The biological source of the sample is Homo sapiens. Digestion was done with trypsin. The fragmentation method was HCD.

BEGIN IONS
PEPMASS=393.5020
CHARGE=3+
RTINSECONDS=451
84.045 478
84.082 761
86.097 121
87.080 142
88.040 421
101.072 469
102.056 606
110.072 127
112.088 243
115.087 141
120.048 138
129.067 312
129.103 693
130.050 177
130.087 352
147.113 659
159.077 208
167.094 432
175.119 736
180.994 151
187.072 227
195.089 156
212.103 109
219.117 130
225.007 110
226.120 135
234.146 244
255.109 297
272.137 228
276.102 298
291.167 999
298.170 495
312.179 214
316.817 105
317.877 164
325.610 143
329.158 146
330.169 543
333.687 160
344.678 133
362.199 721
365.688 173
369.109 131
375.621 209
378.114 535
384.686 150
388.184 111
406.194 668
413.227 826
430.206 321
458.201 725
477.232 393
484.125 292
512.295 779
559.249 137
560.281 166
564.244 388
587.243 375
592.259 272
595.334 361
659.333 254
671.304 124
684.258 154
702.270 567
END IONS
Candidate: DRGEEDADGSK [very high, 99%]
Precursor mass error: -0.5 ppm
Matched intensity: 47%
Cleavages seen: 9 of 10
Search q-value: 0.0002
Organism: Homo sapiens
Measured neutral mass: 1177.484 Da
Assigned peaks:
Imm-E-H2O	84.045
Imm-K-NH3	84.082
a1+	88.040
Imm-E	102.056
Imm-R-NH3	112.088
y1-H2O+	129.103
y1-NH3+	130.087
y1+	147.113
y4-NH3++	195.089
y2+	234.146
b2-NH3+	255.109
b2+	272.137
y3+	291.167
b3+	329.158
y4-H2O+	388.184
y4+	406.194
a4+	430.206
b4+	458.201
y5+	477.232
a5+	559.249
b5+	587.243
y6+	592.259
b6-H2O+	684.258
b6+	702.270
Another precursor seems to contribute: GAM(ox)VTHR (2+, m/z 394.20): b2+ 129.067, y1+ 175.119, b3+ 276.102, y2+ 312.179, y3+ 413.227, y4+ 512.295, y5+ 659.333